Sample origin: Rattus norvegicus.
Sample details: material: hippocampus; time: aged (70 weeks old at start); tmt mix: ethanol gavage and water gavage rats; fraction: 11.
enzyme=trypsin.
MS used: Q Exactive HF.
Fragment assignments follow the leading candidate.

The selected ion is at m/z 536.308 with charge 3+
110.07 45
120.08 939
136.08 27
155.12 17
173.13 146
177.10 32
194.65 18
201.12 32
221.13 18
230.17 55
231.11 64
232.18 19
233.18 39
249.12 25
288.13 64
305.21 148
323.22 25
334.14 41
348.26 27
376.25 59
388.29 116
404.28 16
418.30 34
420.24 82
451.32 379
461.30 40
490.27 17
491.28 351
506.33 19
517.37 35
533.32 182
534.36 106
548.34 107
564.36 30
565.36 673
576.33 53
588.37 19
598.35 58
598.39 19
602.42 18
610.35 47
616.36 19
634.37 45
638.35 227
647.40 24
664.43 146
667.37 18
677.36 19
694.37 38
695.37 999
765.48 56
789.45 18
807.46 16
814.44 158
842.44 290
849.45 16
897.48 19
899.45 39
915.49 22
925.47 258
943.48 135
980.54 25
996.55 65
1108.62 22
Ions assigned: y1 +K[TMTpro] 451.32, y2 +N 565.36, y3 +V 664.43, y4 +T 765.48, b1 +[TMTpro]-A 376.25, b2 +D 491.28, b3 +F 638.35, b4 +G 695.37, b5 +F 842.44, b6 +T 943.48, y2-NH3 548.34, y3-NH3 647.40, b4-H2O 677.36, b6-H2O 925.47, a1 348.26, a3 610.35, a4 667.37, a5 814.44, a6 915.49, int(TV-CO) 173.13, int(TV) 201.12, int(FT-CO) 221.13, int(FT-H2O) 231.11, int(FT) 249.12, imm F 120.08, whole tag 305.21
Putative IDs:
  [TMTpro]-ADFGFTVNK[TMTpro] - 0.99
Chemical formula: C62[13C]14H117N13[15N]4O20
Share of listed intensity explained: 78%
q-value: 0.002
Precursor neutral mass: 1605.902 Da